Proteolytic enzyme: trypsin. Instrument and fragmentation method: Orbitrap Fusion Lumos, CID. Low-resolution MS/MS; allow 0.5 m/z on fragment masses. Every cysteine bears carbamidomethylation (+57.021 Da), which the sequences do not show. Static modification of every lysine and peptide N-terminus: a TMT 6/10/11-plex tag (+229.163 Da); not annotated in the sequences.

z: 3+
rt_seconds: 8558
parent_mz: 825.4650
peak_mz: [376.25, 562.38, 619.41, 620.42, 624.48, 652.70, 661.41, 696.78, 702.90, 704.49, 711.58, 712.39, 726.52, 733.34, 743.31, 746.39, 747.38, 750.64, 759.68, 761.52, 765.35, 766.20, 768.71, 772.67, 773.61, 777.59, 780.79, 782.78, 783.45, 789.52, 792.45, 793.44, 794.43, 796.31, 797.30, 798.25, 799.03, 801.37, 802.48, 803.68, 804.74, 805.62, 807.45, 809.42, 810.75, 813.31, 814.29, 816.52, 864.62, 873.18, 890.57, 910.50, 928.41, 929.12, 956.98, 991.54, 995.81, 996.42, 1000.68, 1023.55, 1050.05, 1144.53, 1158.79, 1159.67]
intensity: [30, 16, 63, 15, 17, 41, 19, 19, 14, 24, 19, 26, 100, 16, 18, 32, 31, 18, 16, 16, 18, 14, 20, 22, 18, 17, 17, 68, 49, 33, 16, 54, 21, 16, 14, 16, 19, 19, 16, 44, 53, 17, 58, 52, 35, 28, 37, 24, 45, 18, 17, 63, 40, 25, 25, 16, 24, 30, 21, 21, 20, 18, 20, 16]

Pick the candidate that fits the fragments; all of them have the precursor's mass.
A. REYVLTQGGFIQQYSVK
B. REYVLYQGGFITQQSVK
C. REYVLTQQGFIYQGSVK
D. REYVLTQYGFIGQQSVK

Result: C, REYVLTQQGFIYQGSVK. For the b and y ions, the match counts are 10 for A, 10 for B, 19 for C and 9 for D.

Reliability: 99%
Assigned peaks: 376.25 -> y1; 562.38 -> y3; 619.41 -> y4; 620.42 -> y4 M+1; 624.48 -> b8 2+; 652.70 -> b9 2+; 661.41 -> b3-NH3; 726.52 -> b10 2+; 777.59 -> b4; 782.78 -> b11 2+; 864.62 -> b12 2+; 890.57 -> b5; 910.50 -> y6; 928.41 -> b13 2+; 956.98 -> b14 2+; 991.54 -> b6; 1000.68 -> b15 2+; 1023.55 -> y7; 1050.05 -> b16 2+